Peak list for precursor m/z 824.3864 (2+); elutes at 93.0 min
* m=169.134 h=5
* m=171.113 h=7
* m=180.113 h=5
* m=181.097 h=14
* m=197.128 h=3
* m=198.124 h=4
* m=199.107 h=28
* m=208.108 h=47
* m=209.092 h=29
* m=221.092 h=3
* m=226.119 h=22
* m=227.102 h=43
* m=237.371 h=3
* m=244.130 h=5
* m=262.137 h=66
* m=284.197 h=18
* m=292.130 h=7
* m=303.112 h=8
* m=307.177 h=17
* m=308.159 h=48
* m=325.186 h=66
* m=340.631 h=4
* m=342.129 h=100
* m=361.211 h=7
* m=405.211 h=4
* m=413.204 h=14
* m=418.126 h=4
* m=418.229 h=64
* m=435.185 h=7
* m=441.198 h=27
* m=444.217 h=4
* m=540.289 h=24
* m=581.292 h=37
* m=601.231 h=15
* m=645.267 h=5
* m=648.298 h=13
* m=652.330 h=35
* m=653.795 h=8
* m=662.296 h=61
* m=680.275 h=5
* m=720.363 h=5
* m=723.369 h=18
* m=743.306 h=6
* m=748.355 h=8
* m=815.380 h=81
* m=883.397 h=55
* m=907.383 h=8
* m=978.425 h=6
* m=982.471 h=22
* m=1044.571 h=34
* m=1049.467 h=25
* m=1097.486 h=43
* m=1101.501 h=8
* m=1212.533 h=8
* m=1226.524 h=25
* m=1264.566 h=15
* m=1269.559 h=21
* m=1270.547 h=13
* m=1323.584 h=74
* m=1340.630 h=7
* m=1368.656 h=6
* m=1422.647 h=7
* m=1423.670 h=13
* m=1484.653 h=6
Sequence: QPVPEDVC(+57.02)AAYGVDK (0.99)
Mods: carbamidomethylation on C8; Chemical formula: C71H110N18O25S; Precursor mass error: -1.7 ppm; Intensity explained: 86%; Cleavages seen: 12 of 14; Source protein: NADP-dependent malic enzyme (PA5046, Q9HUD3); Taxon: Pseudomonas aeruginosa; Observed mass: 1646.758 Da; Order not shown by the fragments: Q1-P2, D14-K15
Assignments:
* m=169.134 h=5 internal-PV-28
* m=171.113 h=7 unassigned
* m=180.113 h=5 unassigned
* m=181.097 h=14 unassigned
* m=197.128 h=3 internal-PV
* m=198.124 h=4 a2
* m=199.107 h=28 internal-PE-28
* m=208.108 h=47 b2-18
* m=209.092 h=29 b2-17
* m=221.092 h=3 internal-YG
* m=226.119 h=22 b2
* m=227.102 h=43 internal-PE
* m=237.371 h=3 unassigned
* m=244.130 h=5 y2-18
* m=262.137 h=66 y2
* m=284.197 h=18 unassigned
* m=292.130 h=7 internal-AYG
* m=303.112 h=8 internal-C(+57.02)AA
* m=307.177 h=17 b3-18
* m=308.159 h=48 b3-17
* m=325.186 h=66 b3
* m=340.631 h=4 unassigned
* m=342.129 h=100 internal-PED
* m=361.211 h=7 y3
* m=405.211 h=4 b4-17
* m=413.204 h=14 unassigned
* m=418.126 h=4 unassigned
* m=418.229 h=64 y4
* m=435.185 h=7 internal-YGVD
* m=441.198 h=27 internal-VPED
* m=444.217 h=4 unassigned
* m=540.289 h=24 unassigned
* m=581.292 h=37 y5
* m=601.231 h=15 internal-PEDVC(+57.02)
* m=645.267 h=5 unassigned
* m=648.298 h=13 b6-18
* m=652.330 h=35 y6
* m=653.795 h=8 y12-17^2+
* m=662.296 h=61 y12^2+
* m=680.275 h=5 unassigned
* m=720.363 h=5 unassigned
* m=723.369 h=18 y7
* m=743.306 h=6 unassigned
* m=748.355 h=8 b7-17
* m=815.380 h=81 parent-18^2+
* m=883.397 h=55 y8
* m=907.383 h=8 b8-18
* m=978.425 h=6 b9-18
* m=982.471 h=22 y9
* m=1044.571 h=34 unassigned
* m=1049.467 h=25 b10-18
* m=1097.486 h=43 y10
* m=1101.501 h=8 unassigned
* m=1212.533 h=8 b11-18
* m=1226.524 h=25 y11
* m=1264.566 h=15 unassigned
* m=1269.559 h=21 b12-18
* m=1270.547 h=13 b12-17
* m=1323.584 h=74 y12
* m=1340.630 h=7 unassigned
* m=1368.656 h=6 unassigned
* m=1422.647 h=7 y13
* m=1423.670 h=13 unassigned
* m=1484.653 h=6 b14-17

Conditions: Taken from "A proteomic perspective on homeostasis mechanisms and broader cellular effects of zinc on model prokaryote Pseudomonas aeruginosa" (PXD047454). The biological material was derived from Pseudomonas aeruginosa PAO1. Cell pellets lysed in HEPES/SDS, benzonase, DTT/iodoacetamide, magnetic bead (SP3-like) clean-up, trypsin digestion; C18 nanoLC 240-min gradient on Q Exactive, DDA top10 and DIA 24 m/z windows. The peptides come from proteins digested with trypsin. Spectrometer: Q Exactive.